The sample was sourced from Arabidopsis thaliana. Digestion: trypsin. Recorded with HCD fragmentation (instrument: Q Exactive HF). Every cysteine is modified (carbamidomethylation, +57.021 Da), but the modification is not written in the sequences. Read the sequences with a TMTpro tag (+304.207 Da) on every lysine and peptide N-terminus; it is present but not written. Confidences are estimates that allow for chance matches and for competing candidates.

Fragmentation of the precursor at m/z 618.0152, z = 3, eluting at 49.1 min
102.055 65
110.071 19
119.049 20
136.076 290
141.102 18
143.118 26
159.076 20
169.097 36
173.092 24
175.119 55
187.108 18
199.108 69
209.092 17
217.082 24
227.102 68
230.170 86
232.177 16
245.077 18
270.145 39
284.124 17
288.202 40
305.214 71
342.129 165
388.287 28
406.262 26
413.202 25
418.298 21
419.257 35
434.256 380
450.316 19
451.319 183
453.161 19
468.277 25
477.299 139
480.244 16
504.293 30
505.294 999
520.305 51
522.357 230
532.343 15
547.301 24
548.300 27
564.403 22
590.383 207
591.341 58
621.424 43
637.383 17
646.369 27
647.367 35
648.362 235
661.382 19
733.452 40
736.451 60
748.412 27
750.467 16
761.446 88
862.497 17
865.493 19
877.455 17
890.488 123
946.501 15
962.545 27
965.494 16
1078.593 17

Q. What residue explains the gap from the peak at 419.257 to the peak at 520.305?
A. Spacing 101.048 -> threonine (T), residue mass 101.048.

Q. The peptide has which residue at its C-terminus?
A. Residue: lysine (K).

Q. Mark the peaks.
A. 648.362 b4 | 522.357 y2 | 451.319 y1 | 342.129 int PED | 890.488 b6 | 761.446 b5 | 305.214 whole tag | 102.055 imm(E) | 736.451 y4 | 591.341 b3 | 520.305 b2 | 621.424 y3 | 733.452 a5 | 419.257 b1 | 962.545 y6 | 865.493 y5 | 862.497 a6

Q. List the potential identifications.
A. NTAGIEPEDVAK (firm)

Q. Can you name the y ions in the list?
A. y1, y2, y3, y4, y5 and y6.